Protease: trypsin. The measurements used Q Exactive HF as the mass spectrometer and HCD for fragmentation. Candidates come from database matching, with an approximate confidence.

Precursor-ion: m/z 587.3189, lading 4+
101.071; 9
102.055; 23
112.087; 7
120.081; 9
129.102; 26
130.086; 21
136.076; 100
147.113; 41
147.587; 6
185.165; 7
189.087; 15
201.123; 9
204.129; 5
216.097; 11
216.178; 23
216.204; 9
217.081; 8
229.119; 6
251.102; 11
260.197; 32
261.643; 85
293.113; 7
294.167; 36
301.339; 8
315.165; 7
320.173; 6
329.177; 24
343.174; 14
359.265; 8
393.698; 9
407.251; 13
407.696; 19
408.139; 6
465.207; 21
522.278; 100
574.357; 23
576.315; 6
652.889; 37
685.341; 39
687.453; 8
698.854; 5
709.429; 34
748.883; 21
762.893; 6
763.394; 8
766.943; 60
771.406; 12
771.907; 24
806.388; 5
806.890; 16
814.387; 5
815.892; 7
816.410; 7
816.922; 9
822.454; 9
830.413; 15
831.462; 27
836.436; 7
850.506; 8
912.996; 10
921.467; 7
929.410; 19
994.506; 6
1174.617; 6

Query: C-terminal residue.
K = lysine.

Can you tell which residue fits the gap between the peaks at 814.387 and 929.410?
The two peaks differ by 115.023; this matches aspartate (D), residue mass 115.027.

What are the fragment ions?
101.07 [Q immonium] | 102.06 [E immonium] | 112.09 [R-NH3 immonium] | 129.10 [y1-H2O] | 130.09 [y1-NH3] | 136.08 [Y immonium] | 147.11 [y1] | 147.59 [b2 2+] | 201.12 [int. LS] | 204.13 [b3 2+] | 216.10 [int. SQ] | 229.12 [b5 3+] | 260.20 [y2] | 261.64 [b4 2+] | 293.11 [int. YE] | 294.17 [b2] | 315.17 [int. SQV] | 343.17 [b5 2+] | 359.27 [y3] | 407.25 [b3] | 407.70 [b6 2+] | 408.14 [int. DYE] | 465.21 [b7 2+] | 522.28 [b4] | 574.36 [y5] | 652.89 [y11 2+] | 685.34 [b5] | 709.43 [y12 2+] | 748.88 [b12 2+] | 766.94 [y13 2+] | 814.39 [b6] | 822.45 [y14-H2O 2+] | 830.41 [b13 2+] | 831.46 [y14 2+] | 850.51 [y7] | 913.00 [y15 2+] | 921.47 [b15-H2O 2+] | 929.41 [b7] | 994.51 [b16 2+]

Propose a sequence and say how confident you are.
RHLDYEDLGRLQYLSQVLK (near certain)

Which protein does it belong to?
Cholesterol 24-hydroxylase (Cyp46a1, Q9WVK8), residues 340 to 358.